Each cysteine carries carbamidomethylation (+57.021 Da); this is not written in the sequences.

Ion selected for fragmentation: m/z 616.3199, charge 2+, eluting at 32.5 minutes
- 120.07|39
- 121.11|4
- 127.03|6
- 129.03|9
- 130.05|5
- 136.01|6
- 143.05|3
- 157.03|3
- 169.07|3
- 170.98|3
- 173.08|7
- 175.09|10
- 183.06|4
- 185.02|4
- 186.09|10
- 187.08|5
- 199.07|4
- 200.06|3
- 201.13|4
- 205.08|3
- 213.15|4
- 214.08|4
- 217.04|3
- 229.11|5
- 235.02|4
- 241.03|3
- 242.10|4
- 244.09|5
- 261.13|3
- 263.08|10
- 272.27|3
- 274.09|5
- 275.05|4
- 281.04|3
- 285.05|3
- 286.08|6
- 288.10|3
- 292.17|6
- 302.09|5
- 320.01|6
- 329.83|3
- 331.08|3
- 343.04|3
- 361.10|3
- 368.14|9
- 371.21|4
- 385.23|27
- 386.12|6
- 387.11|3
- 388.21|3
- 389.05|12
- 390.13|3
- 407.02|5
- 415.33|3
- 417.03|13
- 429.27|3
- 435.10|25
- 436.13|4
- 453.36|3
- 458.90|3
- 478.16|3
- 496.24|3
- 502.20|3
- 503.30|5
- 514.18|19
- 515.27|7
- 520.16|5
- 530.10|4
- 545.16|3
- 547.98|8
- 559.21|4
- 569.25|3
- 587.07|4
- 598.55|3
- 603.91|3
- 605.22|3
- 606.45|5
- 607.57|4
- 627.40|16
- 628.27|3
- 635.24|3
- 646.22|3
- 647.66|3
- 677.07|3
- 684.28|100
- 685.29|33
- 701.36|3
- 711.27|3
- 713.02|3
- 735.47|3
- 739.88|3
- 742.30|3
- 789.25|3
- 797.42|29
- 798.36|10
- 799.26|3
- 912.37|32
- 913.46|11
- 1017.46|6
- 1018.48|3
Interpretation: N[Deamidated]GFDLGLEPLR [confident, 98%]
Modifications: deamidation on N1 | Formula: C55H86N14O18 | Explained intensity: 60% | Bond coverage: 9 of 10 | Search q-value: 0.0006
Interpreted peaks: imm. F 120.07, b2 173.08, y1 175.09, y2 288.10, a3 292.17, b3-H2O 302.09, b3 320.01, y3-NH3 368.14, y3 385.23, y3+i 386.12, b4-H2O 417.03, b4 435.10, b4+i 436.13, y4-H2O 496.24, y4 514.18, y4+i 515.27, b5 547.98, b6 605.22, y5 627.40, y5+i 628.27, y6 684.28, y6+i 685.29, y7 797.42, y7+i 798.36, y8 912.37, y8+i 913.46

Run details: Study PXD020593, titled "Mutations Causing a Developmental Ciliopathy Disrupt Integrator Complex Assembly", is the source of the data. The study's record names Drosophila melanogaster and Homo sapiens. Enzymatic digestion was performed using trypsin. Measured on Orbitrap Fusion. The fragment scans are low resolution (about ±0.5 m/z).